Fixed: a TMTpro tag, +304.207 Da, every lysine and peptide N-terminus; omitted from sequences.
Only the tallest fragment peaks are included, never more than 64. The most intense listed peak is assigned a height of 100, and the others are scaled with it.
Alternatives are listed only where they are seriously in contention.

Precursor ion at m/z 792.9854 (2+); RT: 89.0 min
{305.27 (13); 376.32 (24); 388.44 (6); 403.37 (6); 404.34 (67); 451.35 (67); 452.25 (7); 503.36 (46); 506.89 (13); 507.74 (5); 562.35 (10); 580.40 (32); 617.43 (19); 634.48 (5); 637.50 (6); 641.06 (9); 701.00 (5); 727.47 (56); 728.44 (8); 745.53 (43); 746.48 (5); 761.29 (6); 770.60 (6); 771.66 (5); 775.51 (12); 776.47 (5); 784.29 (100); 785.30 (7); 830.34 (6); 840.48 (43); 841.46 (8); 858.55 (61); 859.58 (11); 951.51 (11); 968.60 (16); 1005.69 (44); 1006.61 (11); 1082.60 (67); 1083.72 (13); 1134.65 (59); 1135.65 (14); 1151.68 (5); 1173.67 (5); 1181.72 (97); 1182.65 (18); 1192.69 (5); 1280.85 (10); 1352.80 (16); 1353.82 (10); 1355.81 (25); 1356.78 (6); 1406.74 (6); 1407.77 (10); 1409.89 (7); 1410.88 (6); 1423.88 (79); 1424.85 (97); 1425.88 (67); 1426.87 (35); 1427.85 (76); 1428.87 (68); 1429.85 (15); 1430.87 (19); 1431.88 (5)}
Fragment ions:
y1 +K 451.35
y2 +E 580.40
y3 +F 727.47
y4 +L 840.48
y5 +Q 968.60
y6 +N 1082.60
y7 +V 1181.72
b1 +V 404.34
b2 +V 503.36
b3 +N 617.43
b4 +Q 745.53
b5 +L 858.55
b6 +F 1005.69
b7 +E 1134.65
y2-H2O 562.35
y5-NH3 951.51
a1 376.32
prec-H2O++ 784.29
y1 isotope 452.25
b4 isotope 746.48
y4 isotope 841.46
b5 isotope 859.58
b6 isotope 1006.61
y6 isotope 1083.72
b7 isotope 1135.65
y7 isotope 1182.65
Best match: VVNQLFEK - 0.99
Modified residues: only the fixed ones
Chemical formula: C61[13C]14H123N13[15N]4O19
Calculated mass: 1583.9532 Da
Error: +1.9 ppm
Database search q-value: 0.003
Source protein: Large ribosomal subunit protein eL8 (RpL7A, P46223)
Residues: 32-39
Organism: Drosophila melanogaster
Neutral mass: 1583.956 Da
Order not shown by the fragments: none

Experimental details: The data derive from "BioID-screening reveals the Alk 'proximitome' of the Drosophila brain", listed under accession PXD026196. Organism(s): Drosophila melanogaster. The study maps proteins in proximity to the receptor tyrosine kinase Alk in the Drosophila larval brain by in vivo proximity labelling with BirA*, TurboID and miniTurbo fused to endogenous Alk via CRISPR/Cas9 knock-in. Biotinylated proteins were enriched on streptavidin and quantified by multiplexed TMTpro LC-MS/MS against control brains. Sample details: material: larval brain; extract: streptavidin pull-down of biotinylated proteins. Proteins were digested with trypsin. Mass spectrometer: Orbitrap Fusion Lumos. Fragmentation method: CID. Fragments were measured at unit resolution, so match them within 0.5 m/z.